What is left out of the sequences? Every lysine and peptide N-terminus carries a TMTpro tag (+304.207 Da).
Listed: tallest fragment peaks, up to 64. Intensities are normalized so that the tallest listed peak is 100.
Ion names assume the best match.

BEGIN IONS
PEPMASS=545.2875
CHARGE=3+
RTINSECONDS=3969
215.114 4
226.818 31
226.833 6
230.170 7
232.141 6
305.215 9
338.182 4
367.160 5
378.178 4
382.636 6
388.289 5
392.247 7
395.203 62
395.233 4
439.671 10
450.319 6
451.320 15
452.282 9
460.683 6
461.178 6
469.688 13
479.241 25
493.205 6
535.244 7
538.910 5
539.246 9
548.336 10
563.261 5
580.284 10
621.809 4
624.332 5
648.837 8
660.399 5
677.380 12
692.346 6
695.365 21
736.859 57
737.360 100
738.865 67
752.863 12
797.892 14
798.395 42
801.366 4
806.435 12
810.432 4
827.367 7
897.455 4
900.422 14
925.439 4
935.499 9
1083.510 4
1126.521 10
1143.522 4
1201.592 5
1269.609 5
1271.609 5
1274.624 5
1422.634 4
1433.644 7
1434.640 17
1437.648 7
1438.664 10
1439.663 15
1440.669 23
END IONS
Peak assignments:
m/z 338.182: y2 +YR
m/z 580.284: y4 +NQ
m/z 479.241: y7^2+ +LLE(+21.98)
m/z 621.809: y10^2+ +VGE
m/z 392.247: b1 +S
m/z 548.336: b3 +VG
m/z 677.380: b4 +E
m/z 563.261: y4-NH3
m/z 827.367: y6-NH3
m/z 1126.521: y9-NH3
m/z 305.215: tag ion
Peptide: SVGELLENQYR with a sodium ion in place of a proton (+21.982 Da) (unlocalised), low
Measured neutral mass: 1632.841 Da

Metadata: Proteolysis was carried out with trypsin. Recorded on Orbitrap Fusion Lumos.